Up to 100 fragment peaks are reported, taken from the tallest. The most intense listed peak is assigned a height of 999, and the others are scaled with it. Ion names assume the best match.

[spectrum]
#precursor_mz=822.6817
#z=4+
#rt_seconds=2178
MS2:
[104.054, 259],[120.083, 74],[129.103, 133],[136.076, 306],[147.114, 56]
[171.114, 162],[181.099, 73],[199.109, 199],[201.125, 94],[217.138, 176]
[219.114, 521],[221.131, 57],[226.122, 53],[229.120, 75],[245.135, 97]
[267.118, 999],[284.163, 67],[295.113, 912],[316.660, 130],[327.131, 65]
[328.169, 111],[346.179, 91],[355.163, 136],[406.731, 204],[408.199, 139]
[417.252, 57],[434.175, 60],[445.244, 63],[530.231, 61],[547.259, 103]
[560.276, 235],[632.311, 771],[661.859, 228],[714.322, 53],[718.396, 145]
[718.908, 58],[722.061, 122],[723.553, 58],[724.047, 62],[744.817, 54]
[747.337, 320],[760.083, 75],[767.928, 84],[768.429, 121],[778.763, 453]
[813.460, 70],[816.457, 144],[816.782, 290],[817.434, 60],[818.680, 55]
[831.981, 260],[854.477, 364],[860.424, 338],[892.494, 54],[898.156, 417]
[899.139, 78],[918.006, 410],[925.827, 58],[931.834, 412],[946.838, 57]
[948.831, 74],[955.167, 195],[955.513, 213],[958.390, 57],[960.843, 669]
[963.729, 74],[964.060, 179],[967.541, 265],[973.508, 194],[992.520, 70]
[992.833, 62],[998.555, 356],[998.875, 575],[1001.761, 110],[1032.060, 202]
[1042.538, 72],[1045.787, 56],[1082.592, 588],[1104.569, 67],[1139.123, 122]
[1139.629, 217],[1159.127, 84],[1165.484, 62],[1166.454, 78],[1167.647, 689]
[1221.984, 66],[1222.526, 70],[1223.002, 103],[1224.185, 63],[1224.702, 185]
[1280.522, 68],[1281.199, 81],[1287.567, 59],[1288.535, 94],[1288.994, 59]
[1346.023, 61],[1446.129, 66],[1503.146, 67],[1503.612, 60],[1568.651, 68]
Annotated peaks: 267.118: a2, 295.113: b2, 1167.647: y22 2+, 960.843: y27 3+, 1082.592: y20 2+, 778.763: y22 3+, 898.156: y25 3+, 931.834: y26 3+, 918.006: y17 2+, 854.477: y24 3+, 998.555: y28 3+, 136.076: immonium Y, 967.541: y18 2+, 831.981: y15 2+, 104.054: immonium M, 661.859: y12 2+, 1139.629: y21 2+ iso1, 406.731: y7 2+, 1032.060: y19 2+, 217.138: internal MI-CO, 171.114: internal LG, 718.396: y13 2+, 816.457: y23 3+, 408.199: b3, 1139.123: y21 2+, 722.061: y20 3+, 768.429: y14 2+ iso1, 245.135: internal MI, 201.125: internal IS, 346.179: y3, 1159.127: y22-NH3 2+, 767.928: y14 2+, 1281.199: y24 2+, 229.120: internal EV, 1224.185: y23 2+, 434.175: internal STMN
Best match: YMISTMNLGLTEVGDKVLPLGQDVRNPNGR (confident, 99%)
Intensity explained: 56%
Backbone bonds with an ion: 18 of 29
From protein: phosphoenolpyruvate carboxykinase (ATP) (C3Y92_12355, A0A4P6HLF3)
Position in protein: 335-364
Observed mass: 3286.698 Da
Order taken from the database: Y1-M2, G14-D15, P19-D23, V24-P27, N28-R30

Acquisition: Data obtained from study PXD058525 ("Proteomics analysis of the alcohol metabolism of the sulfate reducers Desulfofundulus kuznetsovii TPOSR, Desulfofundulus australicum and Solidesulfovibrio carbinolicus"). Recorded for this sample: material: cells; genotype: wild type; treatment: electron donor: ethanol; dose: 20 mM; medium: sulfate basal medium with cobalt and vitamin B12; time: mid-exponential phase. Digestion: trypsin. Instrument used: Orbitrap Exploris 480. Fragmentation used: HCD.